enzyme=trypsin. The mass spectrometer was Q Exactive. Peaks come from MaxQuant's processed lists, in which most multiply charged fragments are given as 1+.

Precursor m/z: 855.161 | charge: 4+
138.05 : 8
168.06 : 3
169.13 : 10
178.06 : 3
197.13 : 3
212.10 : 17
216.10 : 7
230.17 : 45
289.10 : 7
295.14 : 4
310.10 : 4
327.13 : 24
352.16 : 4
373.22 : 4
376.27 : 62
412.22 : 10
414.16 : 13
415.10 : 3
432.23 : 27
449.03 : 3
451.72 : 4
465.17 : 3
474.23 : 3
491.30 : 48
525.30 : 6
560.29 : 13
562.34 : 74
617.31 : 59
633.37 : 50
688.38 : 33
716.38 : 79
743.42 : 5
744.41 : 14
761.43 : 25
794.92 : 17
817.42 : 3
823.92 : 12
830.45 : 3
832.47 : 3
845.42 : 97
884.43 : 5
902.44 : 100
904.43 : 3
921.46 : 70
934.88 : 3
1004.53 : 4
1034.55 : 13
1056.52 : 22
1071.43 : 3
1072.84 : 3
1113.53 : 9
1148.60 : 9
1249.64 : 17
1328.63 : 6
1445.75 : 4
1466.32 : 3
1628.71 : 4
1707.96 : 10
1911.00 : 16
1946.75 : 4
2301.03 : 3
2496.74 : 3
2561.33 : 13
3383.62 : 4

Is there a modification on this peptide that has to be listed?
The answer is yes: a TMT 6/10/11-plex tag on the N-terminus, carbamidomethylation on C26 and a TMT 6/10/11-plex tag on K31.

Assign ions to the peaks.
- y1, 376.27
- y2, 491.30
- y3, 562.34
- y4, 633.37
- y5, 761.43
- y6, 921.46
- y7, 1034.55
- y9, 1249.64
- y11, 1445.75
- b2, 432.23
- b3, 560.29
- b4, 617.31
- b5, 716.38
- b6, 845.42
- b7, 902.44
- b9, 1056.52
- b10, 1113.53
- b13, 1328.63
- y5-H2O, 743.42
- y5-NH3, 744.41
- y6-NH3, 904.43
- b7-H2O, 884.43
- a5, 688.38
- a6, 817.42
- PV-CO internal, 169.13
- PV internal, 197.13
- PN internal, 212.10
- TN internal, 216.10
- C(+57.02)Q internal, 289.10
- PND internal, 327.13
- PVTN internal, 412.22
- SPND internal, 414.16
- PVTNI internal, 525.30
- intact tag, 230.17

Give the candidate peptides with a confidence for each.
(+229.16)-SDQGVEGPGGTGGSGSSPNDPVTNIC(+57.02)QAADK(+229.16)
Reliability: 99%

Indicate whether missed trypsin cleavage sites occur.
None present.